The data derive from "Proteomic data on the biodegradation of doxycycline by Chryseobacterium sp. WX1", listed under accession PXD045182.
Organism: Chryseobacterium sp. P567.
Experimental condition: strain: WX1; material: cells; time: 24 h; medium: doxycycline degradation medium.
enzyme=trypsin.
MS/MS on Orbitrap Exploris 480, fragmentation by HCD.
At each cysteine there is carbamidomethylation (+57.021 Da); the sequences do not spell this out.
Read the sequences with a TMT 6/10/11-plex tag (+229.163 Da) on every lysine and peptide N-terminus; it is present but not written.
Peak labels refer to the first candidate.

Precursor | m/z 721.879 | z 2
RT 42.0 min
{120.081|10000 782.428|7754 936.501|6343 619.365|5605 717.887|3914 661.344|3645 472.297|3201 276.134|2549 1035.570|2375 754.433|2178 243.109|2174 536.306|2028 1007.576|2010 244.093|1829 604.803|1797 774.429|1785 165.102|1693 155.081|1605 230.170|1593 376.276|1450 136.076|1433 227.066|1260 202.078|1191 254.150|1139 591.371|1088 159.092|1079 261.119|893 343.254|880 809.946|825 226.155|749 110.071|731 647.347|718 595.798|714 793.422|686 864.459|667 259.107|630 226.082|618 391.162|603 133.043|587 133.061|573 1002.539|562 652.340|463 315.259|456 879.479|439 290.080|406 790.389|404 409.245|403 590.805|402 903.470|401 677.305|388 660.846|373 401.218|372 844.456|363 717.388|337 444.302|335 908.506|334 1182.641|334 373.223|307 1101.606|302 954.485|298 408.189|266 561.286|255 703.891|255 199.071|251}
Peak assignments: y1 +N (133.061), y2 +Q (261.119), y3 +F (408.189), b1 +L (343.254), b2 +E (472.297), b3 +F (619.365), b4 +Y (782.428), b5 +P (879.479), b6 +G (936.501), b7 +V (1035.570), b8 +F (1182.641), y2-H2O (243.109), y2-NH3 (244.093), y3-NH3 (391.162), a1 (315.259), a2 (444.302), a3 (591.371), a4 (754.433), a6 (908.506), a7 (1007.576), internal-PG (155.081), internal-PGV (254.150), internal-FQ (276.134), internal-PGVF (401.218), imm(F) (120.081), imm(Y) (136.076), tag ion (230.170)
Candidate sequences:
1. LEFYPGVFQN (0.99)
Modifications: only the fixed ones | Monoisotopic mass: 1441.7445 Da | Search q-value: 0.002 | Observed mass: 1441.743 Da | Residues whose order the peaks leave open: none